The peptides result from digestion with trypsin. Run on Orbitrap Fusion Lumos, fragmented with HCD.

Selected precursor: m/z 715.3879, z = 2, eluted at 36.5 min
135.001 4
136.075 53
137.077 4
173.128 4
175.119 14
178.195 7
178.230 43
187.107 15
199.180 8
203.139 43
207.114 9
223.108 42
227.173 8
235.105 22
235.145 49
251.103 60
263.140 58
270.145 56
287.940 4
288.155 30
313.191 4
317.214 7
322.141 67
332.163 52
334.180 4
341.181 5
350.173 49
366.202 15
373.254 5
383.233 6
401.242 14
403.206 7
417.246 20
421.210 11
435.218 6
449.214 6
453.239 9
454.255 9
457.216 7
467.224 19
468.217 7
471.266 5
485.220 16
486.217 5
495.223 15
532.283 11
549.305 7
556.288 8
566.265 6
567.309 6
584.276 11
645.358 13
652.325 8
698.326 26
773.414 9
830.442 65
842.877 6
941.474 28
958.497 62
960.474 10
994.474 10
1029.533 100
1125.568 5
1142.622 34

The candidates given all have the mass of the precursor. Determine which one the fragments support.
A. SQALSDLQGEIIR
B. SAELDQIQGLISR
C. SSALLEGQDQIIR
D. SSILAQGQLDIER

Chosen: D (SSILAQGQLDIER). Counting the matched b and y ions gives 1 for A, 1 for B, 2 for C and 11 for D.

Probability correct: 99%
Matched peaks:
m/z 175.119: y1
m/z 270.145: b3-18
m/z 288.155: b3
m/z 383.233: b4-18
m/z 401.242: b4
m/z 417.246: y3
m/z 532.283: y4
m/z 645.358: y5
m/z 773.414: y6
m/z 830.442: y7
m/z 941.474: y8-17
m/z 958.497: y8
m/z 1029.533: y9
m/z 1142.622: y10